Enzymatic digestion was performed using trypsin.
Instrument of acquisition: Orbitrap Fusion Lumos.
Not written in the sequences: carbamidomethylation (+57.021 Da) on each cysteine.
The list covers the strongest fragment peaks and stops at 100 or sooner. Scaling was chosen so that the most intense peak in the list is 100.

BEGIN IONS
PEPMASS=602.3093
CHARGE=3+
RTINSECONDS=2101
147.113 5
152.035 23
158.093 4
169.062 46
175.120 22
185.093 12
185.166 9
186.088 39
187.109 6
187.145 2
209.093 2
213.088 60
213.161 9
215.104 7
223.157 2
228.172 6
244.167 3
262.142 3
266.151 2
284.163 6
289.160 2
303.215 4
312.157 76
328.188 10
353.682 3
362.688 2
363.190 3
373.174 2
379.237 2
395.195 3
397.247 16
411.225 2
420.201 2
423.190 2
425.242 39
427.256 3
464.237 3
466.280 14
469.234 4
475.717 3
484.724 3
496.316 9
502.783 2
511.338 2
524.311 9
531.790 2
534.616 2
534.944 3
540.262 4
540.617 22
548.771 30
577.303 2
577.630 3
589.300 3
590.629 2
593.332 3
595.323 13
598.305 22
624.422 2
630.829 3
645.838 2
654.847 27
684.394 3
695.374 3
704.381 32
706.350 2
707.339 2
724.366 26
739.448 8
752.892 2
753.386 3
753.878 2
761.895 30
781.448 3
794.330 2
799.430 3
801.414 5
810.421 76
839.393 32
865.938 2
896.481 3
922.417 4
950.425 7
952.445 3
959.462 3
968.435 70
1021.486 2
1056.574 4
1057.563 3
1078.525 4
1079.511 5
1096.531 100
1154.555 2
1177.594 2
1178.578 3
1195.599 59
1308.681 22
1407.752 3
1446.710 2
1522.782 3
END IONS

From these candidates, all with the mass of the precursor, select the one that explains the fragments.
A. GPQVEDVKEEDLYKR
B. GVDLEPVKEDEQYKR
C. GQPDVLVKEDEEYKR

The answer is GQPDVLVKEDEEYKR, option C.

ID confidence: secure, 99%
Fragment ions: 158.093 a2, 169.062 b2-NH3, 175.120 y1, 185.093 internal PD-CO, 185.166 internal VL-CO, 186.088 b2, 187.109 internal DV-CO, 213.088 internal PD, 213.161 internal VL, 215.104 internal DV, 228.172 internal VK, 289.160 y4-H2O(2+), 303.215 y2, 312.157 internal PDV, 328.188 internal DVL, 353.682 y5-H2O(2+), 362.688 y5(2+), 373.174 internal KED, 420.201 y6(2+), 425.242 internal PDVL, 427.256 internal DVLV, 466.280 y3, 475.717 y7-H2O(2+), 484.724 y7(2+), 524.311 internal PDVLV, 540.262 y8-NH3(2+), 540.617 y13(3+), 548.771 y8(2+), 589.300 y9-H2O(2+), 595.323 y4, 598.305 y9(2+), 645.838 y10-H2O(2+), 654.847 y10(2+), 695.374 y11-H2O(2+), 704.381 y11(2+), 706.350 y5-H2O, 707.339 y5-NH3, 724.366 y5, 752.892 y12-H2O(2+), 753.386 y12-NH3(2+), 761.895 y12(2+), 801.414 y13-H2O(2+), 810.421 y13(2+), 839.393 y6, 865.938 y14-NH3(2+), 950.425 y7-H2O, 968.435 y7, 1078.525 y8-H2O, 1079.511 y8-NH3, 1096.531 y8, 1177.594 y9-H2O, 1178.578 y9-NH3, 1195.599 y9, 1308.681 y10, 1407.752 y11, 1522.782 y12